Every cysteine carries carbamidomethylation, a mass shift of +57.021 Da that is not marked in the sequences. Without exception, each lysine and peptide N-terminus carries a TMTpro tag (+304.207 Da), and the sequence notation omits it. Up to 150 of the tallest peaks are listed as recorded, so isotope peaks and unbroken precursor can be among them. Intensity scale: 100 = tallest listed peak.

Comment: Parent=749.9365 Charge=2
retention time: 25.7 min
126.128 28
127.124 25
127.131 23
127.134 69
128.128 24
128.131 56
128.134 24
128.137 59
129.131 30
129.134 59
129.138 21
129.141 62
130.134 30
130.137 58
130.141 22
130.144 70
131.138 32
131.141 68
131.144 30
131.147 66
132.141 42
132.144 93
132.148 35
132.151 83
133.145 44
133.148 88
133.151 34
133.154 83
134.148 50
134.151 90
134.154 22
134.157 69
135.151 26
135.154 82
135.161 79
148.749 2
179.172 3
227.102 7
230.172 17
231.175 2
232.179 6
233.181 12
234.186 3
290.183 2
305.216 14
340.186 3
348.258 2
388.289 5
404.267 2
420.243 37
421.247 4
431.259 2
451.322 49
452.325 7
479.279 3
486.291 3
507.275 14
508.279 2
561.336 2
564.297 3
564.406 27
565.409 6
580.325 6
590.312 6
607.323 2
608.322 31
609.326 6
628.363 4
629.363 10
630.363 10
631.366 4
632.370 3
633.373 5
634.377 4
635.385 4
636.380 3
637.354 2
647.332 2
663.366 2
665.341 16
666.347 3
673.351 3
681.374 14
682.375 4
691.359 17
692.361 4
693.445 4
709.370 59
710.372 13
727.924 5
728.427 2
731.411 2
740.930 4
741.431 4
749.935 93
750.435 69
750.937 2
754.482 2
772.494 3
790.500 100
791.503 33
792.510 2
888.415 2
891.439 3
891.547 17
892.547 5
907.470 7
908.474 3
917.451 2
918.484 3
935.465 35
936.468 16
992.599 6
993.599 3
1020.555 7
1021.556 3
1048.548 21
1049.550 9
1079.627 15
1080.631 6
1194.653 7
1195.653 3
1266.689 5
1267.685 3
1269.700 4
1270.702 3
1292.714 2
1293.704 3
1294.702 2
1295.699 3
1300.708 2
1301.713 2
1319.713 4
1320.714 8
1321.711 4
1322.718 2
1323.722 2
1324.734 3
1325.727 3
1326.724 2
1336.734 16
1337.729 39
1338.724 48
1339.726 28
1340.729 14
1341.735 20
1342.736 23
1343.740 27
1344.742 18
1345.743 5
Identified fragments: 790.500 [y4] | 749.935 [parent^2+] | 132.144 [reporter] | 134.151 [reporter] | 133.148 [reporter] | 133.154 [reporter] | 132.151 [reporter] | 135.154 [reporter] | 135.161 [reporter] | 130.144 [reporter] | 134.157 [reporter] | 750.435 [parent^2+ 13C] | 127.134 [reporter] | 131.141 [reporter] | 131.147 [reporter] | 129.141 [reporter] | 128.137 [reporter] | 709.370 [b4] | 129.134 [reporter] | 130.137 [reporter] | 128.131 [reporter] | 134.148 [reporter] | 451.322 [y1] | 133.145 [reporter] | 132.141 [reporter] | 420.243 [b1] | 935.465 [b6] | 132.148 [reporter] | 133.151 [reporter] | 791.503 [y4 13C] | 131.138 [reporter] | 608.322 [b3] | 131.144 [reporter] | 129.131 [reporter] | 130.134 [reporter] | 126.128 [reporter] | 564.406 [y2] | 135.151 [reporter] | 127.124 [reporter] | 128.128 [reporter] | 128.134 [reporter] | 127.131 [reporter] | 130.141 [reporter] | 134.154 [reporter] | 129.138 [reporter] | 1048.548 [b7] | 891.547 [y5] | 691.359 [b4-H2O] | 936.468 [b6 13C] | 1079.627 [y7] | 681.374 [a4] | 305.216 [cleaved tag] | 507.275 [b2] | 710.372 [b4 13C] | 1049.550 [b7 13C] | 907.470 [a6] | 452.325 [y1 13C] | 1020.555 [a7] | 227.102 [internal-PE] | 1080.631 [y7 13C] | 590.312 [b3-H2O] | 565.409 [y2 13C] | 609.326 [b3 13C] | 580.325 [a3] | 992.599 [y6] | 892.547 [y5 13C] | 693.445 [y3] | 692.361 [b4-H2O 13C] | 740.930 [parent-H2O^2+] | 421.247 [b1 13C] | 741.431 [parent-H2O^2+ 13C] | 682.375 [a4 13C] | 479.279 [a2] | 340.186 [internal-PEI] | 772.494 [y4-H2O] | 993.599 [y6 13C] | 1021.556 [a7 13C] | 908.474 [a6 13C] | 750.937 [parent^2+ 13C2] | 917.451 [b6-H2O] | 792.510 [y4 13C2] | 508.279 [b2 13C]
Proposed peptides: {"DSTTPEIK": "almost certain, 99%"}
Chemical formula: C53[13C]14H113N11[15N]4O22; Precursor mass error: +3.3 ppm; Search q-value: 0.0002; Protein match: Probable RNA-binding protein 19 (RBM19, Q9Y4C8); Taxon: Homo sapiens; Measured neutral mass: 1497.858 Da

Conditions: The sample was sourced from Homo sapiens. Recorded for this sample: material: cells. Digestion protease: trypsin. The fragments were produced by HCD.